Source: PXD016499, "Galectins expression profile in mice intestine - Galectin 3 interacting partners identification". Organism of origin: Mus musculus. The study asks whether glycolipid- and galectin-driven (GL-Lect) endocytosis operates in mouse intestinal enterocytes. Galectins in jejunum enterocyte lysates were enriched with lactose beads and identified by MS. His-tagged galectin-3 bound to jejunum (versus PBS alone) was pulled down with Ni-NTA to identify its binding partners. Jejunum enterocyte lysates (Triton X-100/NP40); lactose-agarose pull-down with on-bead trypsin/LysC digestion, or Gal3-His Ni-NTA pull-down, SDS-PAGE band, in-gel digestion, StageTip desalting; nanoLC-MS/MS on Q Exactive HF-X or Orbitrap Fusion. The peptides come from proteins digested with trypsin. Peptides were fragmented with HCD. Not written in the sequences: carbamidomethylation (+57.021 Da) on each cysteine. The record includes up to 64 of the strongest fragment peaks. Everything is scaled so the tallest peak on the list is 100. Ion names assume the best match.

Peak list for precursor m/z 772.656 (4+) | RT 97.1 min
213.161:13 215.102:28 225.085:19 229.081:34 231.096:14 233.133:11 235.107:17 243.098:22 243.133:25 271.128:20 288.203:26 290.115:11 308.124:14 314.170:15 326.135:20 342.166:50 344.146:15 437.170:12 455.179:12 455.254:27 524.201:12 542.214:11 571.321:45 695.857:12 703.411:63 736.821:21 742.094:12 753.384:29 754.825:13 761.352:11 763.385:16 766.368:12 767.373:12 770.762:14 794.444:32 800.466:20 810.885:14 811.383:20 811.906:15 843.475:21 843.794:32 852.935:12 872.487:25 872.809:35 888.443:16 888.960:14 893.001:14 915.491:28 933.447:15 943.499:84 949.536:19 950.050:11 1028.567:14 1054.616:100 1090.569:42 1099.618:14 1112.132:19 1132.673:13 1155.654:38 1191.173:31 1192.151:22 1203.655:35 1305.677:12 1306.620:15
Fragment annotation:
| m/z | ion |
|---|---|
| 1054.616 | y19++ |
| 703.411 | y19+++ |
| 571.321 | y5+ |
| 1155.654 | y21++ |
| 794.444 | y22+++ |
| 1191.173 | y22++ |
| 915.491 | y8+ |
| 215.102 | a2+ |
| 288.203 | y2+ |
| 872.487 | y24+++ |
| 243.133 | internal EI |
| 243.098 | b2+ |
| 843.475 | y23+++ |
| 326.135 | b3-H2O+ |
| 800.466 | y7+ |
| 949.536 | y17++ |
| 1112.132 | y20++ |
| 225.085 | b2-H2O+ |
| 235.107 | internal SF |
| 344.146 | b3+ |
| 1099.618 | y10+ |
| 231.096 | internal TE |
| 770.762 | y21+++ |
| 1028.567 | y9+ |
| 893.001 | y16++ |
| 455.179 | b4-H2O+ |
| 542.214 | b5-H2O+ |
Leading candidate: [+42.0106]-EATESFASDPILYRPVAVALDTKGPEIR (prob. 85%)
Mods: acetylation on the N-terminus | Theoretical neutral mass: 3086.5924 Da | Intensity explained: 48% | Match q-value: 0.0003 | Organism: Mus musculus | Neutral mass: 3086.595 Da | Order not fixed by the main ion series: E1-A2, P10-I11, Y13-V18, T22-K23, G24-E26, I27-R28